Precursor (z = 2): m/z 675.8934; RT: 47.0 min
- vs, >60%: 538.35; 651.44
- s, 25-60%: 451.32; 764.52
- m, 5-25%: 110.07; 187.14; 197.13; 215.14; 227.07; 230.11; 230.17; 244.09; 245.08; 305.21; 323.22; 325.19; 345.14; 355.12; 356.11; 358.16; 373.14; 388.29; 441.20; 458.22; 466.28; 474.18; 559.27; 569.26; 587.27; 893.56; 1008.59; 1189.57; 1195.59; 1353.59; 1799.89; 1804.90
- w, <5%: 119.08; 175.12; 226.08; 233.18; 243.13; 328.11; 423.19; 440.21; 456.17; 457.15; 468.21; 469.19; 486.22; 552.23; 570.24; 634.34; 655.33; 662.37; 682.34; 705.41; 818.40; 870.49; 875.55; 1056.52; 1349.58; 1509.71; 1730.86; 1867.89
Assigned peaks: 451.32 y1, 538.35 y2, 651.44 y3, 764.52 y4, 893.56 y5, 1008.59 y6, 215.14 b2, 458.22 b4, 587.27 b5, 875.55 y5-H2O, 197.13 b2-H2O, 325.19 b3-H2O, 440.21 b4-H2O, 441.20 b4-NH3, 569.26 b5-H2O, 570.24 b5-NH3, 682.34 b6-H2O, 187.14 a2, 559.27 a5, 227.07 DE-H2O internal, 230.11 TQ internal, 243.13 EI internal, 244.09 QD internal, 245.08 DE internal, 345.14 TQD internal, 355.12 QDE-H2O internal, 358.16 DEI internal, 373.14 QDE internal, 474.18 TQDE internal, 486.22 QDEI internal, 305.21 whole tag
Candidates:
#1 LTQDEIISK(+304.21), 99%
Chemical formula: C53[13C]7H104N12[15N]2O20
Explained intensity: 73%
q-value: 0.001

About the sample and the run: Sample source (organism): Rattus norvegicus. Recorded for this sample: material: hippocampus; time: young adult (8 weeks old at start); tmt mix: ethanol gavage and water gavage rats; fraction: 14. The digesting enzyme was trypsin. MS instrument: Q Exactive HF.